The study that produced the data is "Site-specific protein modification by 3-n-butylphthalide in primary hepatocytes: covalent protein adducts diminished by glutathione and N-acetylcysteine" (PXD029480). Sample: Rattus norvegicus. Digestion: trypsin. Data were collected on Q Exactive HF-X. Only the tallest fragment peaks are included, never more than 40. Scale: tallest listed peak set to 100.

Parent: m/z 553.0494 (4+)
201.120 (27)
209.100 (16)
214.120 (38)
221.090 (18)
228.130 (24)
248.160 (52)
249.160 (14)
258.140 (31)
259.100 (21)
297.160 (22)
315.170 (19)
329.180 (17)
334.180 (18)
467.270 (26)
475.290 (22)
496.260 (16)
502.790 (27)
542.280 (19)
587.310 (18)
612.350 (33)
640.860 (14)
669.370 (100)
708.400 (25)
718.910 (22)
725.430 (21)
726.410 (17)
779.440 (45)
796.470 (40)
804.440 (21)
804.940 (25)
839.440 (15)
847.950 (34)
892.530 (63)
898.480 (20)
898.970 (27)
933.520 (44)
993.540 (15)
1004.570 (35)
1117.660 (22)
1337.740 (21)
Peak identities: 248.160 -> y2, 475.290 -> y4, 612.350 -> y5, 725.430 -> y6, 796.470 -> y7, 933.520 -> y8, 467.270 -> y8^2, 1004.570 -> y9, 502.790 -> y9^2, 1117.660 -> y10, 640.860 -> y11^2, 1337.740 -> y12, 669.370 -> y12^2, 718.910 -> y13^2, 804.440 -> y15^2, 847.950 -> y16^2, 898.480 -> y17^2, 258.140 -> b3, 315.170 -> b4, 708.400 -> y6-NH3, 779.440 -> y7-NH3, 839.440 -> y16-NH3^2, 297.160 -> b4-H2O, 214.120 -> int. NV, 334.180 -> int. GYL, 804.940 -> y15^2+i
Assignment: SVAGVTSGNVGYLAHAIHQVTK (confidence 0.99)
Mods: none | Intensity explained: 72% | Bonds covered: 16 of 21 | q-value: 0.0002 | Protein: Aspartate aminotransferase, mitochondrial (Got2, P00507) | Location: 409-430 | Protein's organism: Rattus norvegicus | Observed mass: 2208.168 Da | Peptide ends: one end was not made by the enzyme